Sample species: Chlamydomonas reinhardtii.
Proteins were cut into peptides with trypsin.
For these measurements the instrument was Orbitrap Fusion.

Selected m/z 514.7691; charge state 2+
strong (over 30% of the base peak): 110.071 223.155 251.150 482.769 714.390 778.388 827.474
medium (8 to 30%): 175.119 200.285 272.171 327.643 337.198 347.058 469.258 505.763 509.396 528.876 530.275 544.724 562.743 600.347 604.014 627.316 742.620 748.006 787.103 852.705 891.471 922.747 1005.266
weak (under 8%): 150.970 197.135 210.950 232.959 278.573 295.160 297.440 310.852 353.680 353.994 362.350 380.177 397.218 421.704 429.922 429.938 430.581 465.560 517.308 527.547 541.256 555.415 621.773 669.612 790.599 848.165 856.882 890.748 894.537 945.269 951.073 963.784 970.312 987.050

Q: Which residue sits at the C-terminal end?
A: Arginine [R].

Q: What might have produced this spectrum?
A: HLNM(ox)QLTR
Confidence in the match: 0.98
Not ruled out: none

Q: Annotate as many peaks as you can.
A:
110.071  imm H
175.119  y1
223.155  a2
251.150  b2
337.198  a3
482.769  p-64^2
505.763  p-18^2
517.308  y4
600.347  y5-64
714.390  y6-64
778.388  y6
827.474  y7-64
891.471  y7

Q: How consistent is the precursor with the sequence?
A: Calculated m/z: 514.7689; error: +0.3 ppm.

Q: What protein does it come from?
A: Uncharacterized protein (CHLRE_09g393200v5, A0A2K3DDD4), residues 327 to 334.